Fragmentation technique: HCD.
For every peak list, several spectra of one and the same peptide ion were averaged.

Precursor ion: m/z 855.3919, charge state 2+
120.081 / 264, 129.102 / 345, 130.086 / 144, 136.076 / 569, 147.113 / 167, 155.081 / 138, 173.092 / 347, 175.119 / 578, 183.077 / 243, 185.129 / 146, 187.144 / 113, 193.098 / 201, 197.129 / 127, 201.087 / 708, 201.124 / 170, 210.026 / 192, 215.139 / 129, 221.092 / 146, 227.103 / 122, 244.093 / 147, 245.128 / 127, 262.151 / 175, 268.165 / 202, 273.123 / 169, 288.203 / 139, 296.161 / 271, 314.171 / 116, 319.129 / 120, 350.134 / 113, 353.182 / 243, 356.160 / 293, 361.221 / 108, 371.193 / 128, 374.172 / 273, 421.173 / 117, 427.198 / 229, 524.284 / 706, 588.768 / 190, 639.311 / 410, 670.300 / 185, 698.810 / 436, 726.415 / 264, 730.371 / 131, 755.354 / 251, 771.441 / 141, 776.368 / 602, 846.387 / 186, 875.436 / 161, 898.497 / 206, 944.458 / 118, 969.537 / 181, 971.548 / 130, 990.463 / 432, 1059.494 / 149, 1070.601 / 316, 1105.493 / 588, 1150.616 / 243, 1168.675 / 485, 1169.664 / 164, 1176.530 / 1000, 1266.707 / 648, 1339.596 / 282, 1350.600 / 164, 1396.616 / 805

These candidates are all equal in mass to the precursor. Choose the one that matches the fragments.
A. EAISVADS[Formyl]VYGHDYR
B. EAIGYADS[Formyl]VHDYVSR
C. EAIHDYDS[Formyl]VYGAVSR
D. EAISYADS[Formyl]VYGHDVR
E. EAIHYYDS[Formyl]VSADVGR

Option B. Match counts for b and y ions: 6 for A, 19 for B, 8 for C, 6 for D and 6 for E.

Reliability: 99%
Assignments:
| m/z | ion |
|---|---|
| 1176.530 | y10 |
| 1396.616 | y12 |
| 201.087 | b2 |
| 524.284 | y4 |
| 776.368 | y6 |
| 1105.493 | y9 |
| 175.119 | y1 |
| 136.076 | imm. Y |
| 698.810 | y12^2+ |
| 990.463 | y8 |
| 639.311 | y5 |
| 173.092 | a2 |
| 1339.596 | y11 |
| 296.161 | b3-H2O |
| 755.354 | y13^2+ |
| 183.077 | b2-H2O |
| 353.182 | b4-H2O |
| 193.098 | int(GY-CO) |
| 588.768 | y10^2+ |
| 846.387 | precursor-H2O^2+ |
| 670.300 | y11^2+ |
| 262.151 | y2 |
| 875.436 | y7 |
| 221.092 | int(GY) |
| 185.129 | int(AI) |
| 371.193 | b4 |
| 245.128 | y2-NH3 |
| 314.171 | b3 |
| 350.134 | int(YAD) |
| 361.221 | y3 |